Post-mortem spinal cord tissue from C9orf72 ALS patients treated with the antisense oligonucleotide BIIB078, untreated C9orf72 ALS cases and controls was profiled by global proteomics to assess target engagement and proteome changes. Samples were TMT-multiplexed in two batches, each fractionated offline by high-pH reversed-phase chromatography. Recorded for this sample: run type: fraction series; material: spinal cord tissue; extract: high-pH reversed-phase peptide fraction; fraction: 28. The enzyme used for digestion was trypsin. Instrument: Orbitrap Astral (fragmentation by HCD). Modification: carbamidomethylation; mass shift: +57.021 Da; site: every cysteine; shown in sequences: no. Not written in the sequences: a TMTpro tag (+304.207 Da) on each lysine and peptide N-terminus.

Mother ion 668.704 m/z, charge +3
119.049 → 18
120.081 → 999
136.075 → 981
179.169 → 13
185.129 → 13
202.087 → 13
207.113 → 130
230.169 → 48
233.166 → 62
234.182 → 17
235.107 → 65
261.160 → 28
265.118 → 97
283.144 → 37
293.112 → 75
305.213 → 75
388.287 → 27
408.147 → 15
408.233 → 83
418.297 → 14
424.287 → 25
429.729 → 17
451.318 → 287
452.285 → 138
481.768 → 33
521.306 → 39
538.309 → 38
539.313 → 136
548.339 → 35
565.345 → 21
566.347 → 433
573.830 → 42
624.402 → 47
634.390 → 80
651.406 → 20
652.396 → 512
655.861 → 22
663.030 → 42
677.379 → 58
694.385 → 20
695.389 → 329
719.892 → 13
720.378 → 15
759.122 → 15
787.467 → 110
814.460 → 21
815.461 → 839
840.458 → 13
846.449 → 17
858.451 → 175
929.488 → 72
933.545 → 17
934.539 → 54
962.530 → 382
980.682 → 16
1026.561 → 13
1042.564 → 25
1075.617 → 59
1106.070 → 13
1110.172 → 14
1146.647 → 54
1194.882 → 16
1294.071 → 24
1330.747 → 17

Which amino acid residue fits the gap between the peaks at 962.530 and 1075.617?
The gap is 113.087, which matches leucine or isoleucine (L/I), residue mass 113.084.

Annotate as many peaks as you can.
451.318 is y1 +K; 566.347 is y2 +D; 695.389 is y3 +E; 858.451 is y4 +Y; 429.729 is y4^2; 929.488 is y5 +A; 1042.564 is y6 +L; 452.285 is b1 +F; 539.313 is b2 +S; 652.396 is b3 +L; 815.461 is b4 +Y; 962.530 is b5 +F; 1075.617 is b6 +L; 1146.647 is b7 +A; 548.339 is y2-H2O; 677.379 is y3-H2O; 521.306 is b2-H2O; 634.390 is b3-H2O; 424.287 is a1; 624.402 is a3; 787.467 is a4; 934.539 is a5; 663.030 is parent-NH3^3; 185.129 is LA internal; 207.113 is AY-CO internal; 233.166 is FL-CO internal; 235.107 is AY internal; 261.160 is FL internal; 265.118 is YE-CO internal; 293.112 is YE internal; 120.081 is imm(F); 136.075 is imm(Y); 305.213 is tag ion

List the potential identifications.
FSLYFLAYEDK [high]